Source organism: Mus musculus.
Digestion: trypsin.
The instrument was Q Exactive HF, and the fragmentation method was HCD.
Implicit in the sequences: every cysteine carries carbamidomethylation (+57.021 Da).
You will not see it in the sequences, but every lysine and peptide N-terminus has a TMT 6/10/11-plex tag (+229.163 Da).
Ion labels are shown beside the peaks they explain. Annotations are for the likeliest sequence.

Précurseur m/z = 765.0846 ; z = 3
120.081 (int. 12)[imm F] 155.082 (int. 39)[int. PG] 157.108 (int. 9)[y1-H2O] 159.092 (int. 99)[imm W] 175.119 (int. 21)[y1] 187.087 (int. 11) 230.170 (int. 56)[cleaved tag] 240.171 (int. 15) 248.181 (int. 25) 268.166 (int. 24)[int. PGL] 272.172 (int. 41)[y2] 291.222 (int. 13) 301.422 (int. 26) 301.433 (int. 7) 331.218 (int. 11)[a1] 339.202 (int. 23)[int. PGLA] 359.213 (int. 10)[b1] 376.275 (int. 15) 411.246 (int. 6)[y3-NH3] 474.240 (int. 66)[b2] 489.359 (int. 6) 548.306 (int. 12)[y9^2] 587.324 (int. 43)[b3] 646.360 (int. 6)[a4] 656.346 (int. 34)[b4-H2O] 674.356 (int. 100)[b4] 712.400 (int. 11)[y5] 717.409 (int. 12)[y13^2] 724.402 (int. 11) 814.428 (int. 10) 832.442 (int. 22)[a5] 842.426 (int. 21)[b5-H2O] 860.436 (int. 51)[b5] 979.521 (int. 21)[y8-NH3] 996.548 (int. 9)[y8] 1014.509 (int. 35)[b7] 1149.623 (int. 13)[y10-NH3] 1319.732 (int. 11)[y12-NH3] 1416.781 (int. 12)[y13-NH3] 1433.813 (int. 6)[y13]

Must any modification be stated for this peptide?
No modifications to list.

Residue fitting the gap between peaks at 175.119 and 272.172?
Peak-to-peak difference 97.053; matches proline (P), residue mass 97.053.

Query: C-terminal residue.
R, arginine.

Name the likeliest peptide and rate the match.
1. EDLSWPGLAVGNLFHRPR 99%

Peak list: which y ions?
y1, y2, y5, y8, y9 and y13.

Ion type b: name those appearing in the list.
b1, b2, b3, b4, b5 and b7.

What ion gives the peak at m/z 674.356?
At m/z 674.356: b4, corresponding to the first 4 residues (EDLS), charge 1+.